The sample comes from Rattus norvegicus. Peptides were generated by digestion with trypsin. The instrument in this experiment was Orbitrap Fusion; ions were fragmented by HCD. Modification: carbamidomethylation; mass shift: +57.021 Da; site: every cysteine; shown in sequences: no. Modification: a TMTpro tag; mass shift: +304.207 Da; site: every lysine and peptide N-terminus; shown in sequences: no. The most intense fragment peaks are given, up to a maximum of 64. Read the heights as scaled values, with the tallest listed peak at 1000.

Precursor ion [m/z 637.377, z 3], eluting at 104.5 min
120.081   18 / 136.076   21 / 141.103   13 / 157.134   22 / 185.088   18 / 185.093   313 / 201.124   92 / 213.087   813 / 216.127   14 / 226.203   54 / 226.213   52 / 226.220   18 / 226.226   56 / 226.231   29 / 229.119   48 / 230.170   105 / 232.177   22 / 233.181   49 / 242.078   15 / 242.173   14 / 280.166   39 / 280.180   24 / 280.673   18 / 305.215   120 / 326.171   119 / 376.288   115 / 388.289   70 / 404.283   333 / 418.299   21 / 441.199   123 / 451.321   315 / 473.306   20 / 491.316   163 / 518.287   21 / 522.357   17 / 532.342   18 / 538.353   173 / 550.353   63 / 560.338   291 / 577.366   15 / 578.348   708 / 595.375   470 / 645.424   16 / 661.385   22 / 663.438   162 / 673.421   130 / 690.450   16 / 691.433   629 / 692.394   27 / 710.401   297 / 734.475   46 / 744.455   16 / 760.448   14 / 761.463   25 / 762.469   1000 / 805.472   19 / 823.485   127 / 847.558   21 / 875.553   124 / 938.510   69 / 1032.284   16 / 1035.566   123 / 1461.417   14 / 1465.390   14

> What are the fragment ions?
451.321 y1 +K, 538.353 y2 +S, 595.375 y3 +G, 710.401 y4 +D, 823.485 y5 +L, 938.510 y6 +D, 1035.566 y7 +P, 518.287 y7++, 404.283 b1 +V, 491.316 b2 +S, 578.348 b3 +S, 691.433 b4 +I, 762.469 b5 +A, 875.553 b6 +I, 577.366 y3-H2O, 692.394 y4-H2O, 805.472 y5-H2O, 473.306 b2-H2O, 560.338 b3-H2O, 673.421 b4-H2O, 744.455 b5-H2O, 376.288 a1, 550.353 a3, 663.438 a4, 734.475 a5, 847.558 a6, 185.093 int PD-CO, 201.124 int SI, 213.087 int PD, 229.119 int DL, 326.171 int IPD, 441.199 int PDLD, 305.215 whole tag

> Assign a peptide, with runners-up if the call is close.
VSSIAIPDLDGSK [secure, 99%]